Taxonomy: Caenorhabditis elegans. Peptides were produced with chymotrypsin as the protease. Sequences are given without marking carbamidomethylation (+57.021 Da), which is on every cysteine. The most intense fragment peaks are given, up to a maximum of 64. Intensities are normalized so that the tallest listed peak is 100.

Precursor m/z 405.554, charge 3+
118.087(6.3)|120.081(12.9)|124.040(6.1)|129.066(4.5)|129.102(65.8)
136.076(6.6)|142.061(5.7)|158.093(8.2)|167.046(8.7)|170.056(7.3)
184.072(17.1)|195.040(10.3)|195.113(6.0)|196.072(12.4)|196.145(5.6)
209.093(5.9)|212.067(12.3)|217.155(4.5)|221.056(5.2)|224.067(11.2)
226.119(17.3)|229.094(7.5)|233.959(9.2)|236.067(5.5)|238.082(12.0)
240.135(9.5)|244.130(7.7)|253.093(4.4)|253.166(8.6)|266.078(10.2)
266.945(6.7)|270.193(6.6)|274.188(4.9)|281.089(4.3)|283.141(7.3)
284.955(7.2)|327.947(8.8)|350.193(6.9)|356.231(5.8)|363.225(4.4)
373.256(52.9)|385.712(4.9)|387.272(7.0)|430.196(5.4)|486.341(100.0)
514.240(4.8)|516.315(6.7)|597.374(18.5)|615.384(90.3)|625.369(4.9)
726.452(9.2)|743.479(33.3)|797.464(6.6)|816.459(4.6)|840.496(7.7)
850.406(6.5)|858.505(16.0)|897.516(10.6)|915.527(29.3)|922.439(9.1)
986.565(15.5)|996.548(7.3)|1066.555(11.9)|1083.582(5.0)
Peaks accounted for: y1+ 118.087, y2+ 217.155, y3+ 373.256, y4+ 486.341, y5+ 615.384, y6+ 743.479, y7+ 858.505, y8+ 915.527, y9+ 986.565, b2+ 229.094, y3-NH3+ 356.231, y5-H2O+ 597.374, y6-NH3+ 726.452, y7-H2O+ 840.496, y8-H2O+ 897.516, y10-NH3+ 1083.582, b2-NH3+ 212.067, internal AG 129.066, internal DK 244.130, internal IR 270.193, internal GDKE 430.196
Leading candidate: NNAGDKEIRVV (confident, 99%)
PTMs: none
Formula: C50H87N17O18
Matched intensity: 53%
Bonds covered: 9 of 10
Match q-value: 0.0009
Protein: F-ATPase gamma subunit (CELE_Y69A2AR.18, Q95XJ0)
Residues: 123-133
Protein's organism: Caenorhabditis elegans
Measured neutral mass: 1213.640 Da
Peptide ends: one end was not made by the enzyme
Order not fixed by the main ion series: none